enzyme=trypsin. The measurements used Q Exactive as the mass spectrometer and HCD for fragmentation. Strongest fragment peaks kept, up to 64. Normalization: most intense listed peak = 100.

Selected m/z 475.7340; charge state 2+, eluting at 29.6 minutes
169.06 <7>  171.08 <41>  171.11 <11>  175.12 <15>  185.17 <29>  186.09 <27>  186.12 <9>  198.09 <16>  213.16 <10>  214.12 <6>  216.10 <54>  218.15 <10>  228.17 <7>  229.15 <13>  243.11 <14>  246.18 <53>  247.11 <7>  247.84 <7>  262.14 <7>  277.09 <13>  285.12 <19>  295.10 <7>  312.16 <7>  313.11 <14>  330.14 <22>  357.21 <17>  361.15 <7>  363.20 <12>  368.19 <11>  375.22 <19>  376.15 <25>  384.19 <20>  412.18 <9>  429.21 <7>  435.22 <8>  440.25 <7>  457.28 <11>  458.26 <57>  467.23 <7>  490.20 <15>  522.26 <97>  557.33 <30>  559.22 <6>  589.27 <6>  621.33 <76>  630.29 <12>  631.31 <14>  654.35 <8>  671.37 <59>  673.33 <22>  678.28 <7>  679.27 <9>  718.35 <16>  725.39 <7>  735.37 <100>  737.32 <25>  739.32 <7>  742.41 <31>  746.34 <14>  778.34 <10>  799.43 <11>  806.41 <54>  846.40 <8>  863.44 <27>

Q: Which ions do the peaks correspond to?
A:
int(AN) 186.09
int(NV-CO) 186.12
b3-H2O 198.09
int(NV) 214.12
b3 216.10
y2-H2O 228.17
y2-NH3 229.15
int(GAN) 243.11
y2 246.18
int(VM[+15.9949]) 247.11
int(M[+15.9949]E) 277.09
b4-NH3 313.11
b4 330.14
y3-H2O 357.21
y6 2+ 368.19
y3 375.22
int(VM[+15.9949]E) 376.15
b5-NH3 412.18
b5 429.21
y4-CH4SO 458.26
parent-NH3 2+ 467.23
int(NVM[+15.9949]E) 490.20
y4 522.26
y5-CH4SO 557.33
b6-NH3 559.22
y5 621.33
y6-CH4SO 671.37
y6-NH3 718.35
y6 735.37
y7-CH4SO 742.41
y8-CH4SO 799.43
y7 806.41
y8-NH3 846.40

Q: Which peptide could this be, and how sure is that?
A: SGANVM[+15.9949]EVK (almost certain, 99%)